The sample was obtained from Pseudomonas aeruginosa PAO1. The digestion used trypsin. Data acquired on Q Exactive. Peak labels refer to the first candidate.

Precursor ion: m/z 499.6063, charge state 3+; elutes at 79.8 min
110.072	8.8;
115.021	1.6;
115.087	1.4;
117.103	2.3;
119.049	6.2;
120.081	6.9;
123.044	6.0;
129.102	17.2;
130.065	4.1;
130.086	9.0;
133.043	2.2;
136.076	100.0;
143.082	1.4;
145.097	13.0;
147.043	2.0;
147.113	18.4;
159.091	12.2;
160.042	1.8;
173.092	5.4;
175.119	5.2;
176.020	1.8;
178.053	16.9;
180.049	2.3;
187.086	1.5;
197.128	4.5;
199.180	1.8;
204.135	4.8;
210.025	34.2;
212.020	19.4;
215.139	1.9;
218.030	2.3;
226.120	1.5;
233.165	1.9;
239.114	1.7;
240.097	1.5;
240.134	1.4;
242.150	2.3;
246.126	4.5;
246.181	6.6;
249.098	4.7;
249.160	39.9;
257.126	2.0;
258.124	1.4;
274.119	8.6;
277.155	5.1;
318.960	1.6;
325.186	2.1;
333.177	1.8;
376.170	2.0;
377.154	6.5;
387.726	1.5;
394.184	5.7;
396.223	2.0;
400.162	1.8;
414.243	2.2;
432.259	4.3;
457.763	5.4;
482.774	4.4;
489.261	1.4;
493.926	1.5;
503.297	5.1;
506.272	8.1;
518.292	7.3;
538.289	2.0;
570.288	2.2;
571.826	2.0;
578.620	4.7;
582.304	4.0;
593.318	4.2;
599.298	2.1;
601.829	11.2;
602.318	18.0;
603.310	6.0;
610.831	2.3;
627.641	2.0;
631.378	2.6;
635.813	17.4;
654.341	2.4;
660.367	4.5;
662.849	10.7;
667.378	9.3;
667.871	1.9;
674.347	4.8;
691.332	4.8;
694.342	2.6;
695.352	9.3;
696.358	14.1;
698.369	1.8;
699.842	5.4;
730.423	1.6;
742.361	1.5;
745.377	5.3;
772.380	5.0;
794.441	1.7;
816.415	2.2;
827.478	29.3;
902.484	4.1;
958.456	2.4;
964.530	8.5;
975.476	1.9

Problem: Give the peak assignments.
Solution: y1 +K 147.113, y2 +V 246.181, y3 +W 432.259, y4 +A 503.297, y6 +QV 730.423, y7 +P 827.478, y7²⁺ 414.243, y8 +H 964.530, y8²⁺ 482.774, y10²⁺ +QQ 610.831, y11²⁺ +L 667.378, b2 +YL 277.155, y1-H2O 129.102, y1-NH3 130.086, y9-NH3²⁺ 538.289, y10-NH3²⁺ 602.318, a2 249.160, precursor-NH3³⁺ 493.926, int(PQ) 226.120, int(LQ) 242.150, int(QQ) 257.126, int(AW) 258.124, int(PQV) 325.186, int(QQH) 394.184, int(PQVA) 396.223, int(PQVAW) 582.304, H immonium 110.072, Y immonium 136.076, W immonium 159.091

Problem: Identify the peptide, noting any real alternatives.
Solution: YLQQHPQVAWVK [high]